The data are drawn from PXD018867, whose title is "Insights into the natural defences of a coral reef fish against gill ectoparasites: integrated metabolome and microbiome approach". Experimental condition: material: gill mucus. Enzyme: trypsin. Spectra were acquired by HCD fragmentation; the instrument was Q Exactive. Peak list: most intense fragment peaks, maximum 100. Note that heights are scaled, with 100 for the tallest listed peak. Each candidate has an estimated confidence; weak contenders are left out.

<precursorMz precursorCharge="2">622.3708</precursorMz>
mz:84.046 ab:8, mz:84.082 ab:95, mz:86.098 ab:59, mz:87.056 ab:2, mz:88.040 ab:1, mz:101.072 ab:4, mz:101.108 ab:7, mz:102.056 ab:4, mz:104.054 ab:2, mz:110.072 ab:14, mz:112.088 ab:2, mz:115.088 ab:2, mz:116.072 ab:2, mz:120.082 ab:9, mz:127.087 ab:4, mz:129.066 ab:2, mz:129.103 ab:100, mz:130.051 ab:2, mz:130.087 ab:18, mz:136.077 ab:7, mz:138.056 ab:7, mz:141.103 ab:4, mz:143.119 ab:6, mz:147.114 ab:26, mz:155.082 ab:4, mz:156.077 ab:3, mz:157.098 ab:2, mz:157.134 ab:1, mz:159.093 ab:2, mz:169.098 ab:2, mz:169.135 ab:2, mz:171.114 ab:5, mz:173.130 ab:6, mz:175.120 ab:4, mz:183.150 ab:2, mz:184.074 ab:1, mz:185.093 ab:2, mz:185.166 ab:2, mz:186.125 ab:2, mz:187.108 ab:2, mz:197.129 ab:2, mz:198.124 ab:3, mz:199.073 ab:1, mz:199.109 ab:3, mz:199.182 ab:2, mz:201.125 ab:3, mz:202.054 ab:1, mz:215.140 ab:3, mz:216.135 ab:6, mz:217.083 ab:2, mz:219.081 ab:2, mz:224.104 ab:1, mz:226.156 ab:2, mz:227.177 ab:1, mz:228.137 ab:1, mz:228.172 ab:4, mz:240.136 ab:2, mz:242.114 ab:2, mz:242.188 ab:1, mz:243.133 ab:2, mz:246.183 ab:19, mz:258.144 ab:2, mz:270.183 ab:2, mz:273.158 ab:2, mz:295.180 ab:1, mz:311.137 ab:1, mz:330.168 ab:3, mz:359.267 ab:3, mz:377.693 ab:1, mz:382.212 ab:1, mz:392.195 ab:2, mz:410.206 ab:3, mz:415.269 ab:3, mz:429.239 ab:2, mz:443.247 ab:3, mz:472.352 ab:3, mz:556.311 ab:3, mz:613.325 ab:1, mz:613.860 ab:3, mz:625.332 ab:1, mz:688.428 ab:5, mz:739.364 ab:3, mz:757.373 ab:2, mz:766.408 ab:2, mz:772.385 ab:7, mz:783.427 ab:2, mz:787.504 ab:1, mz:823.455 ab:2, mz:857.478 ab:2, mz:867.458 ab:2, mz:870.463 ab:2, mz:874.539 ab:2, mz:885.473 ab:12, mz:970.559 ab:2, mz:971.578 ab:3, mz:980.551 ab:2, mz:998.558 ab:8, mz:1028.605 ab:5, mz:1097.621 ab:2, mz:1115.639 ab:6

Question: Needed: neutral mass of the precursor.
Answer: Take the m/z, subtract 1.00728, multiply what remains by 2, and you get 1242.727 Da.

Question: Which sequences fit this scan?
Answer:
1. KSGPSVSDLILK (99%)

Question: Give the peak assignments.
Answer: 84.082 = Imm-K-NH3 | 86.098 = Imm-L/I | 88.040 = Imm-D | 101.108 = a1 | 129.103 = y1-H2O | 130.087 = y1-NH3 | 147.114 = y1 | 198.124 = b2-H2O | 199.109 = b2-NH3 | 216.135 = b2 | 224.104 = internal-SGP-H2O | 242.114 = internal-SGP | 242.188 = y2-H2O | 273.158 = b3 | 429.239 = internal-SDLI | 556.311 = b6 | 613.860 = precursor-NH3^2+ | 625.332 = b7-H2O | 688.428 = y6 | 787.504 = y7 | 971.578 = y9 | 1028.605 = y10 | 1097.621 = b11 | 1115.639 = y11

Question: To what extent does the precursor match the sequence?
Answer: The calculated value is m/z 622.3665, and the resulting error is +7.0 ppm.

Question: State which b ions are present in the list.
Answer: b2, b3, b6 and b11.

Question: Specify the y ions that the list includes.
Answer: y1, y6, y7, y9, y10 and y11.

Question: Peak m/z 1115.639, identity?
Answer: What appears at m/z 1115.639 is y11, namely the last 11 residues (SGPSVSDLILK), charge 1+.